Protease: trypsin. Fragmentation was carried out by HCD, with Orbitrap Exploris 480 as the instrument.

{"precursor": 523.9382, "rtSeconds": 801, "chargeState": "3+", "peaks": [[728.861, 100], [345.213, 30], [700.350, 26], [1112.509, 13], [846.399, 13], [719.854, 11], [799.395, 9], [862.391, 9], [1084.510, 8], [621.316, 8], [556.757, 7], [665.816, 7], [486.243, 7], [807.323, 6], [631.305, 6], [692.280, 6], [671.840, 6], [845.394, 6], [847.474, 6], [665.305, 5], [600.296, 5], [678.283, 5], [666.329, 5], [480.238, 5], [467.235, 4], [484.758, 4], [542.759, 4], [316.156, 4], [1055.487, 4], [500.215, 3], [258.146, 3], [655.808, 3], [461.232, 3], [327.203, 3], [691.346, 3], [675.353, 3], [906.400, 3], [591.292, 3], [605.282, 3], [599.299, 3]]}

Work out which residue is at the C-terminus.
Lysine, i.e. K.

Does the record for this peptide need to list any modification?
Yes, modified as follows: carbamidomethylation on C5 and carbamidomethylation on C10.

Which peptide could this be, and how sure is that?
#1 LGGTC[Carbamidomethyl]LHRGC[Carbamidomethyl]IPTK (confidence 99%)

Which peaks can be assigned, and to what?
y3-18	327.203
y3	345.213
y12(3+)	467.235
y8(2+)	484.758
y13(3+)	486.243
b10(2+)	556.757
y10(2+)	621.316
y11(2+)	671.840
y6	675.353
y12-18(2+)	691.346
y12(2+)	700.350
y13-18(2+)	719.854
y13(2+)	728.861
a10	1084.510
b10	1112.509